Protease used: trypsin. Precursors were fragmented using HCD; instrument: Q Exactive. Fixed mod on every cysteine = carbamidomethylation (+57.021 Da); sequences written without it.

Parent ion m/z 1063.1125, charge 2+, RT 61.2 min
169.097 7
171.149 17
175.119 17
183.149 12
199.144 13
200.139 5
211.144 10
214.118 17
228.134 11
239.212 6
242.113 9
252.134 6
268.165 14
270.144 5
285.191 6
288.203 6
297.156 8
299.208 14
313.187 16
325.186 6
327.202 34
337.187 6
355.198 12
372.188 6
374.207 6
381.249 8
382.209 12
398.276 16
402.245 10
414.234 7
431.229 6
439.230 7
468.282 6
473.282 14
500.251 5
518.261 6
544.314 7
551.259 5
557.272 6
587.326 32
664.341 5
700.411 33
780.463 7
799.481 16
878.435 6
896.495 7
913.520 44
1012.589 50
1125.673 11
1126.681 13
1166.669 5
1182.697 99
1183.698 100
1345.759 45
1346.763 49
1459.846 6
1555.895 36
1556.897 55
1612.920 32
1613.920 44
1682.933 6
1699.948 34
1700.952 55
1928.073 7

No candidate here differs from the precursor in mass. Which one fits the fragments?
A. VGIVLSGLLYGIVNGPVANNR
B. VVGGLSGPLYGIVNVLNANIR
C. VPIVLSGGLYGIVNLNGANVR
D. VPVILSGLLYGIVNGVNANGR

B, sequence VVGGLSGPLYGIVNVLNANIR.

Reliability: 99%
Identified fragments:
a2+	171.149
y1+	175.119
internal PL-CO	183.149
b2+	199.144
internal LN-CO	200.139
internal PL	211.144
internal VN	214.118
internal LN	228.134
internal SGP	242.113
internal GPL	268.165
a4+	285.191
y2+	288.203
b4+	313.187
internal IVN	327.202
internal LSGP	355.198
internal PLY	374.207
y3+	402.245
internal GPLY	431.229
y4+	473.282
internal PLYGI	544.314
y5+	587.326
y6+	700.411
b9+	780.463
y7+	799.481
y8-NH3+	896.495
y8+	913.520
y9+	1012.589
y10+	1125.673
y10+ 13C	1126.681
y11+	1182.697
y11+ 13C	1183.698
y12+	1345.759
y12+ 13C	1346.763
y14+	1555.895
y14+ 13C	1556.897
y15+	1612.920
y15+ 13C	1613.920
y16-NH3+	1682.933
y16+	1699.948
y16+ 13C	1700.952